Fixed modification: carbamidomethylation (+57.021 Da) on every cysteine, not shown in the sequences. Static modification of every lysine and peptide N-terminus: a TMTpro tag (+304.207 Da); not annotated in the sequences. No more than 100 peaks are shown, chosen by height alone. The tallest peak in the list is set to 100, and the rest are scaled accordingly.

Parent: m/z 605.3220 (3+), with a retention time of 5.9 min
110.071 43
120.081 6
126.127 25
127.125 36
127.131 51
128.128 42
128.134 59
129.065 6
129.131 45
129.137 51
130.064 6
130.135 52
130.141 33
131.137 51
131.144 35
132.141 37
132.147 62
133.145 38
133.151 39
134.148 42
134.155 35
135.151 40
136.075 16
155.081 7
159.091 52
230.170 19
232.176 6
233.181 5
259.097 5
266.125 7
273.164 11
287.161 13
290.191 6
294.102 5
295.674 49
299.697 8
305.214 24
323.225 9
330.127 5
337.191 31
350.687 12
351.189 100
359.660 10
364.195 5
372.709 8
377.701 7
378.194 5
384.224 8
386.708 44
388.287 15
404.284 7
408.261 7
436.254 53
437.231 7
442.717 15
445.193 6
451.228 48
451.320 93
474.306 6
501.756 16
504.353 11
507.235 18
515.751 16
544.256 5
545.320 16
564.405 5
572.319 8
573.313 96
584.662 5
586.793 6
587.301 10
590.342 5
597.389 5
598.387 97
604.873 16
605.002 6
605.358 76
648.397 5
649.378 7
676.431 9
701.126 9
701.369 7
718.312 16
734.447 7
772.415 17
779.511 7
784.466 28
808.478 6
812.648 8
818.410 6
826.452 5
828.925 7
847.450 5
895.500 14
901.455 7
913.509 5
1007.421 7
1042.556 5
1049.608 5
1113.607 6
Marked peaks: 451.320 y_1 +K, 598.387 y_2 +F, 299.697 y_2 2+, 784.466 y_3 +W, 913.509 y_4 +E, 1042.556 y_5 +E, 436.254 b_1 +M, 573.313 b_2 +H, 287.161 b_2 2+, 701.369 b_3 +Q, 351.189 b_3 2+, 772.415 b_4 +A, 386.708 b_4 2+, 901.455 b_5 +E, 451.228 b_5 2+, 515.751 b_6 2+ +E, 384.224 y_3-NH3 2+, 895.500 y_4-H2O, 377.701 b_4-H2O 2+, 378.194 b_4-NH3 2+, 442.717 b_5-NH3 2+, 507.235 b_6-NH3 2+, 408.261 a_1, 545.320 a_2, 266.125 int(HQ), 330.127 int(AEE), 110.071 imm H, 120.081 imm F, 159.091 imm W, 305.214 tag ion, 126.127 reporter ion, 127.125 reporter ion, 127.131 reporter ion, 128.128 reporter ion, 128.134 reporter ion, 129.131 reporter ion, 129.137 reporter ion, 130.135 reporter ion, 130.141 reporter ion, 131.137 reporter ion, 131.144 reporter ion, 132.141 reporter ion, 132.147 reporter ion, 133.145 reporter ion, 133.151 reporter ion, 134.148 reporter ion, 134.155 reporter ion, 135.151 reporter ion
Plausible peptides:
- MHQAEEWFK [firm]
Elemental formula: C71[13C]14H126N16[15N]4O21S
Cleavages seen: 8 of 8
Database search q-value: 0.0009
Peptide ends: one end was not made by the enzyme

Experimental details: Sample organism: Homo sapiens. Sample conditions: run type: fraction series; material: spinal cord tissue; extract: high-pH reversed-phase peptide fraction; fraction: 87. The digest was prepared with trypsin. MS/MS on Orbitrap Astral, fragmentation by HCD.